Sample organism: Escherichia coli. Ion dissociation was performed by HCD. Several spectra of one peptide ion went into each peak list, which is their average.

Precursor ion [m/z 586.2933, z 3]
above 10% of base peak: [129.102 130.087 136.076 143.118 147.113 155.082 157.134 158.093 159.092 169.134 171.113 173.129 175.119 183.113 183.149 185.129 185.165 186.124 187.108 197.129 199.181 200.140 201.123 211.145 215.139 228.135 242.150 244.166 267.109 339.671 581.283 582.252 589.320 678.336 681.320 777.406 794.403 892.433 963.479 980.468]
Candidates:
1) HEVSEVIADVPWGYR | 0.99
Modifications: none; Formula: C80H117N21O24; Cleavages seen: 9 of 14; Stretches of unproven order: H1-E2, V3-E5, W12-Y14
Interpreted peaks: 136.076 -> imm. Y, 158.093 -> y1-NH3, 159.092 -> imm. W, 175.119 -> y1, 267.109 -> b2, 339.671 -> y5++, 581.283 -> y4, 582.252 -> b5, 678.336 -> y5, 681.320 -> b6, 777.406 -> y6, 794.403 -> b7, 892.433 -> y7, 980.468 -> b9